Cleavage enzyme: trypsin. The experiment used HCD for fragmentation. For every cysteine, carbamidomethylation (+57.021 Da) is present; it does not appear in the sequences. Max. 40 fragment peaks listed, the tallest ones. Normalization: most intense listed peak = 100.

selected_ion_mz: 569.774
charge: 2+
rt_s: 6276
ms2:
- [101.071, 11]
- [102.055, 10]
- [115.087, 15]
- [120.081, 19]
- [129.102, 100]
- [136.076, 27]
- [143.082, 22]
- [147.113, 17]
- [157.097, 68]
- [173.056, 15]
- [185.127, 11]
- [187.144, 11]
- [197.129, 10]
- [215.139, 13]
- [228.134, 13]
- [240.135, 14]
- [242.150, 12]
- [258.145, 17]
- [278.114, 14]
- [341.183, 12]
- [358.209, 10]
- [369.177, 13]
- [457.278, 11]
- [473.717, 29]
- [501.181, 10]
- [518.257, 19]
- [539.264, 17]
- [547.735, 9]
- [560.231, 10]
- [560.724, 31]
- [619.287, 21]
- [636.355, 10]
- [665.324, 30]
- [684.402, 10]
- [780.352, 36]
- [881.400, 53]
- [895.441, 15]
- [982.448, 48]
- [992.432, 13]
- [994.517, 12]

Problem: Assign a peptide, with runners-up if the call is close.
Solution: (+43.01)-LTTDFGNAEK, very high, 99%

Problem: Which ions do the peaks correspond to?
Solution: 102.055 (imm E) | 120.081 (imm F) | 129.102 (a1) | 147.113 (y1) | 157.097 (b1) | 240.135 (b2-H2O) | 258.145 (b2) | 341.183 (b3-H2O) | 518.257 (y5) | 665.324 (y6) | 780.352 (y7) | 881.400 (y8) | 982.448 (y9) | 992.432 (b9)

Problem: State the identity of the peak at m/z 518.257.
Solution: m/z 518.257 is labelled y5, which refers to the last 5 residues (GNAEK), charge 1+.

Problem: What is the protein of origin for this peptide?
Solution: Transferrin receptor protein 1 (TFRC, P02786), residues 656 to 665.

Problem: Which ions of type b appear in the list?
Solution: b1, b2 and b9.